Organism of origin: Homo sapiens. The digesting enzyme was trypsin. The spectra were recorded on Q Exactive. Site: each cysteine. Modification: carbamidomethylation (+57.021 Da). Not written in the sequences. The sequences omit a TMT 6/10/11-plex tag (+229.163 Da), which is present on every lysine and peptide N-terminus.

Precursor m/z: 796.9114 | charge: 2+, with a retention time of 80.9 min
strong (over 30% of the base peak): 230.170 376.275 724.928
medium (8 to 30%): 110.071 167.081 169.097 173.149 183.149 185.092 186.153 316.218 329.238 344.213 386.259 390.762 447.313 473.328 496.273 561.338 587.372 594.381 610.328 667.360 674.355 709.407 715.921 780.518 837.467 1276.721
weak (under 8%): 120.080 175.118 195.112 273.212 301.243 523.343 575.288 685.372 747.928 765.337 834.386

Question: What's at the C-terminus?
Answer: K, that is, lysine.

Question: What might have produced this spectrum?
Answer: NM[Oxidation]S[Phospho]IIDAFK (prob. 0.99)

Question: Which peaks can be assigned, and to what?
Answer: 230.170 intact tag | 376.275 y(1) | 594.381 y(3) | 316.218 a(1) | 344.213 b(1) | 709.407 y(4) | 120.080 Imm-F | 747.928 precursor-98^2 | 523.343 y(2)

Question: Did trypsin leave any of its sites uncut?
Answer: Missed sites: 0.

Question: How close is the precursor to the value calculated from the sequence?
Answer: The m/z should be 796.9116 in theory, so the error is -0.3 ppm.